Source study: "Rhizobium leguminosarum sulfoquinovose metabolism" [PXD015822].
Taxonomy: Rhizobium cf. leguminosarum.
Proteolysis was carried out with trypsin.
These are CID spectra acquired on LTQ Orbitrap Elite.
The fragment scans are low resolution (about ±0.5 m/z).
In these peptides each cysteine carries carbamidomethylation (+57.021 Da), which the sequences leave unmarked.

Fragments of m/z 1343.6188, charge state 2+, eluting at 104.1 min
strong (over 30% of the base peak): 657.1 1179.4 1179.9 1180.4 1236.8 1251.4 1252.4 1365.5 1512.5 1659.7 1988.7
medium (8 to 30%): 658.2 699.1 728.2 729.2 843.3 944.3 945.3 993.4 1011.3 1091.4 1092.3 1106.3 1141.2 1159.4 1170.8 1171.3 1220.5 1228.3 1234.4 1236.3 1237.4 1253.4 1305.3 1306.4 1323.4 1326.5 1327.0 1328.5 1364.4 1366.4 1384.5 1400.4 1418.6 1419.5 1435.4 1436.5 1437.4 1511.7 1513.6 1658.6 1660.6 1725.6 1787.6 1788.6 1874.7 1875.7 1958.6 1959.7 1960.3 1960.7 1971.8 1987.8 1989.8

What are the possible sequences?
SQNPNSANSQFFICFTDAPWLNK
P(correct): 99%

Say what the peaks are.
1251.4 y10, 1179.4 y20++, 657.1 y5, 1364.4 y11, 728.2 y6, 1091.4 y9, 1435.4 b13, 1511.7 y12, 944.3 y8, 1658.6 y13, 1418.6 b13-NH3, 1987.8 y16, 1958.6 b17, 1092.3 y9 M+1, 1011.3 b10-NH3, 699.1 b7, 1234.4 y10-NH3, 843.3 y7, 1725.6 b15-NH3, 1305.3 b12-NH3